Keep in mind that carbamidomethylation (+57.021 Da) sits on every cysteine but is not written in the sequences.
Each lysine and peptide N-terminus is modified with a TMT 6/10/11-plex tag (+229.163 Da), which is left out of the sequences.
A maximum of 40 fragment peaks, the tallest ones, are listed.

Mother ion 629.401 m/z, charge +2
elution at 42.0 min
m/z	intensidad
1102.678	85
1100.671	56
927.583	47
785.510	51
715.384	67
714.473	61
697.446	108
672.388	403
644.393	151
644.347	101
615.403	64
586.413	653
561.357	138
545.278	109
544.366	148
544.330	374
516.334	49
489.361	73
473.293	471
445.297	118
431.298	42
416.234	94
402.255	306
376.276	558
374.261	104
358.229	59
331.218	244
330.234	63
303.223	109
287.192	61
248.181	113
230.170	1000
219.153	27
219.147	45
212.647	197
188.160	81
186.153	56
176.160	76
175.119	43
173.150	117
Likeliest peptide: TAAAQPLK [99%]
Mods: only the fixed ones
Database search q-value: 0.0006
Source protein: Triokinase/FMN cyclase (Tkfc, Q8VC30)
Organism: Mus musculus
Specificity: one end was not made by the enzyme
Order not shown by the fragments: none
Fragment ions:
| m/z | ion |
|---|---|
| 376.276 | y1 |
| 489.361 | y2 |
| 586.413 | y3 |
| 714.473 | y4 |
| 785.510 | y5 |
| 927.583 | y7 |
| 331.218 | b1 |
| 402.255 | b2 |
| 473.293 | b3 |
| 544.330 | b4 |
| 672.388 | b5 |
| 697.446 | y4-17 |
| 303.223 | a1 |
| 374.261 | a2 |
| 445.297 | a3 |
| 516.334 | a4 |
| 644.393 | a5 |
| 230.170 | intact tag |

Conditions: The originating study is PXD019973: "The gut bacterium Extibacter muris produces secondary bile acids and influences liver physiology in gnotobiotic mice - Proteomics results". The biological source of the sample is Mus musculus. Recorded for this sample: material: liver. Proteolytic enzyme: trypsin. Recorded on Q Exactive HF.